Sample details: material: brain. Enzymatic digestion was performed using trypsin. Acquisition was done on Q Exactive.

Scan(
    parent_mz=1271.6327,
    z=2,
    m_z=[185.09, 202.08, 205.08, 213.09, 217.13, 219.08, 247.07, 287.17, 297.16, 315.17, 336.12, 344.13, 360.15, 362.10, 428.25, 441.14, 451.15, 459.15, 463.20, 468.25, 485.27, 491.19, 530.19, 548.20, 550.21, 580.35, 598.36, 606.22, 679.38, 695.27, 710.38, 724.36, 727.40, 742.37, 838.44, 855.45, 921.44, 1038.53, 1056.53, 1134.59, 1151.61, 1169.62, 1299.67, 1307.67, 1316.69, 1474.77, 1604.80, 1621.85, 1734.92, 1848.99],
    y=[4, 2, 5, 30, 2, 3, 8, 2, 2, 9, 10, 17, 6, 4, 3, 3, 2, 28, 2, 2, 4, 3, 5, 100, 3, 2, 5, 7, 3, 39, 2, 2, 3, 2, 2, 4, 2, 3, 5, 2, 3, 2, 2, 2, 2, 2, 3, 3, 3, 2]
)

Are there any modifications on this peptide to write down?
Nope.

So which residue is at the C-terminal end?
Residue: alanine (A).

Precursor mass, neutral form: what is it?
2541.251 Da, found by subtracting 1.00728 from the m/z and multiplying the difference by 2.

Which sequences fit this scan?
NSLLGIEGANSIFTGFLLFPDMDA 0.99

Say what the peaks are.
205.08: y_2; 336.12: y_3; 451.15: y_4; 548.20: y_5; 695.27: y_6; 921.44: y_8; 202.08: b_2; 315.17: b_3; 428.25: b_4; 485.27: b_5; 598.36: b_6; 727.40: b_7; 855.45: b_9; 1056.53: b_11; 1169.62: b_12; 1316.69: b_13; 1474.77: b_15; 1621.85: b_16; 1734.92: b_17; 530.19: y_5-H2O; 297.16: b_3-H2O; 468.25: b_5-NH3; 580.35: b_6-H2O; 710.38: b_7-NH3; 838.44: b_9-NH3; 1038.53: b_11-H2O; 1151.61: b_12-H2O; 1299.67: b_13-NH3; 1604.80: b_16-NH3; 287.17: a_3; 185.09: int(PD-CO); 213.09: int(PD); 219.08: int(DM-CO); 247.07: int(DM); 344.13: int(PDM); 360.15: int(FPD); 362.10: int(DMD); 459.15: int(PDMD); 491.19: int(FPDM)

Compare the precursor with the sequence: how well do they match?
Since the calculated m/z is 1271.6303, the error works out to +1.9 ppm.

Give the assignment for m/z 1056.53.
The peak at m/z 1056.53 is b_11: the first 11 residues (NSLLGIEGANS), charge 1+.

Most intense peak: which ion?
Peak at m/z 548.20, assigned y_5: the last 5 residues (PDMDA), charge 1+.

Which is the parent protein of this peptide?
Complement C1q subcomponent subunit B (C1qb, P14106), residues 230 to 253 (shared; other genes: 1).